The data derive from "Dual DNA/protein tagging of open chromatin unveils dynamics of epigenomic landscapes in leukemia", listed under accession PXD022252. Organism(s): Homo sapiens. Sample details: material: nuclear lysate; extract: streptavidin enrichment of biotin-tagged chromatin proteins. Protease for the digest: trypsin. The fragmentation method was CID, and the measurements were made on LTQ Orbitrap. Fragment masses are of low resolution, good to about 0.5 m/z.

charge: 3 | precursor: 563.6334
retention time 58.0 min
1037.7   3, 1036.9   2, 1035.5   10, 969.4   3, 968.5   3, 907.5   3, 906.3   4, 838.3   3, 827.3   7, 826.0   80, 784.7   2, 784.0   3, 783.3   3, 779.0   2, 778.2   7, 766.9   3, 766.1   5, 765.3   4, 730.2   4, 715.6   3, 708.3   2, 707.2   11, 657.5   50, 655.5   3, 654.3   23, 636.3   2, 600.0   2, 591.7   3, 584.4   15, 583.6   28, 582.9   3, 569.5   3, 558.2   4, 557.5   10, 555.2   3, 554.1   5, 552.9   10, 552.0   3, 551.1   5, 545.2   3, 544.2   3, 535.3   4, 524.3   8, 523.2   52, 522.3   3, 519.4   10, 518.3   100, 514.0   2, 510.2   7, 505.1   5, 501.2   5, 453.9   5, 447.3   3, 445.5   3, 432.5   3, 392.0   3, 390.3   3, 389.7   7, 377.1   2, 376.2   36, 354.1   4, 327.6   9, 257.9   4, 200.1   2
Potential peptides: {"(tmt)-QMFAAQEMFK(tmt)": 0.99}
Elemental formula: C71[13C]8H123N15[15N]2O19S2
Calculated mass: 1687.8832 Da
Precursor error: -2.8 ppm
Matched intensity: 58%
Backbone bonds with an ion: 6 of 9
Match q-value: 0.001
Protein match: Negative elongation factor A (NELFA, Q9H3P2)
Residues: 437-446
Taxon: Homo sapiens
Order not shown by the fragments: Q1-A4
Ion assignments: 327.6 is y3²⁺; 376.2 is y1; 377.1 is y1 M+1; 518.3 is b7²⁺; 523.2 is y2; 524.3 is y2 M+1; 557.5 is parent-H2O³⁺; 583.6 is b8²⁺; 654.3 is y3; 655.5 is y3 M+1; 657.5 is b9²⁺; 707.2 is b4; 708.3 is b4 M+1; 765.3 is y4-H2O; 778.2 is b5; 783.3 is y4; 906.3 is b6; 1035.5 is b7 or y7-H2O